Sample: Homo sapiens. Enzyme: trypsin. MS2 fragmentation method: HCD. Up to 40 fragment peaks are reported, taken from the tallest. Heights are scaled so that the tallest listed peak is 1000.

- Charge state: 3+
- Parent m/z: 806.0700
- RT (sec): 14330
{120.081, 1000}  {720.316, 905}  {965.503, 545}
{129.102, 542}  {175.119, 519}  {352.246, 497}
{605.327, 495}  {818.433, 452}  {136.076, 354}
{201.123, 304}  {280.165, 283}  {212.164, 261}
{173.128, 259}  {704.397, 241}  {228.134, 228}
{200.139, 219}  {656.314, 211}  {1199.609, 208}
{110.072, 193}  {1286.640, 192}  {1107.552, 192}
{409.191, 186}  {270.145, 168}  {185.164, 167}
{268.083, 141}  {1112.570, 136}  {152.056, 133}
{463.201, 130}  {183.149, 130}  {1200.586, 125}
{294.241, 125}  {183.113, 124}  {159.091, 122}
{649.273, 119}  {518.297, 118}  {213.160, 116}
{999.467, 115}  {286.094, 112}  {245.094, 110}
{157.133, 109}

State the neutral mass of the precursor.
2415.188 Da; that is (m/z − 1.00728) times 3.

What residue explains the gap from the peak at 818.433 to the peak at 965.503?
A difference of 147.070 is observed; it matches phenylalanine (F), residue mass 147.068.

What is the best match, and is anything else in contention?
M(ox)PFAWAPISLSSFFNVSTLER
ID confidence: very high, 99%

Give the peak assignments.
175.119 = y1, 518.297 = y4, 605.327 = y5, 704.397 = y6, 818.433 = y7, 965.503 = y8, 1112.570 = y9, 1199.609 = y10, 1286.640 = y11, 245.094 = b2, 463.201 = b4, 649.273 = b5, 720.316 = b6, 656.314 = b6-CH4SO, 999.467 = b9-H2O, 173.128 = internal IS-CO, 183.113 = internal IS-H2O, 201.123 = internal IS, 120.081 = imm F, 159.091 = imm W